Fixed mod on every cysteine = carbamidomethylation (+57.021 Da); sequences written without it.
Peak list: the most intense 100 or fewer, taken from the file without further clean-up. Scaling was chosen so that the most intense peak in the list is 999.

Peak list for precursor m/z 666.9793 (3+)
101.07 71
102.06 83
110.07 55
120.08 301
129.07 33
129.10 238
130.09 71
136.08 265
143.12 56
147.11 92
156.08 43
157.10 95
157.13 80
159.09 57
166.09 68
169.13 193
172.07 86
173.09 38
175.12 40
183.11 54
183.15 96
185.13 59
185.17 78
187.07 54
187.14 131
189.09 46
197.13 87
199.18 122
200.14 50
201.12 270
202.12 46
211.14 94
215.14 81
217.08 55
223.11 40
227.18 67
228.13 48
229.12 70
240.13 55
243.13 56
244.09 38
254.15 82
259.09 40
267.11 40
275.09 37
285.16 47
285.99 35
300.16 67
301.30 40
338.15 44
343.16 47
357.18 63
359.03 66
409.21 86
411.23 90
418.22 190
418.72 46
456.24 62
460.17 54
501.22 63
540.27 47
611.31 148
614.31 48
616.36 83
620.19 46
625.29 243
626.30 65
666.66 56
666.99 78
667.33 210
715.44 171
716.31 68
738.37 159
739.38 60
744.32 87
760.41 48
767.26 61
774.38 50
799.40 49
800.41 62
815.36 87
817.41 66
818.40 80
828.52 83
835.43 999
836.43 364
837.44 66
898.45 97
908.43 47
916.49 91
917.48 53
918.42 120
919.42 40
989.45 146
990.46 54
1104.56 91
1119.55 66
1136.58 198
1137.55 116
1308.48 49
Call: TDENCFIGNIPLSEFSR
Est. probability: 99%
Modifications: only the fixed ones
Precursor error: +0.4 ppm
Explained intensity: 33%
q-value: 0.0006
Residues the ladder does not order: T1-D2, E3-N4, I7-I10, S13-E14, F15-S16
Matched peaks: 835.43 is y_7; 836.43 is y_7+i; 120.08 is Imm-F; 625.29 is y_5; 418.22 is y_7(2+); 738.37 is y_6; 409.21 is y_3; 102.06 is Imm-E; 818.40 is y_7-NH3; 837.44 is y_7+2i; 817.41 is y_7-H2O; 626.30 is y_5+i; 767.26 is b_6; 739.38 is y_6+i; 217.08 is b_2; 460.17 is b_4; 285.16 is internal IGN; 189.09 is a_2; 620.19 is b_5; 418.72 is y_7(2+)+i; 175.12 is y_1

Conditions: The peptides result from digestion with trypsin. Fragmentation type: HCD.